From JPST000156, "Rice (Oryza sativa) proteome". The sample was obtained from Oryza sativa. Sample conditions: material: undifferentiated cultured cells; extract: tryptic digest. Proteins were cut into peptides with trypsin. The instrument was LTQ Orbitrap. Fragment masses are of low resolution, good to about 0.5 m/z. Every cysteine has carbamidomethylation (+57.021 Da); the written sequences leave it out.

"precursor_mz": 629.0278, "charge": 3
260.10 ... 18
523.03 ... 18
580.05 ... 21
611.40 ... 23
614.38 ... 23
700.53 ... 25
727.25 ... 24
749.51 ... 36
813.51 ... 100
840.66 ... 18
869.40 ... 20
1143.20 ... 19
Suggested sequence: LKDPDAEFEIIQLLLK
Confidence in the match: fairly high
Mods: none; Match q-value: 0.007
Ion assignments: 813.51 = b14(2+) | 700.53 = b12(2+) | 727.25 = y6 | 614.38 = y5 | 580.05 = b10(2+) | 260.10 = y2 | 523.03 = b9(2+) | 840.66 = y7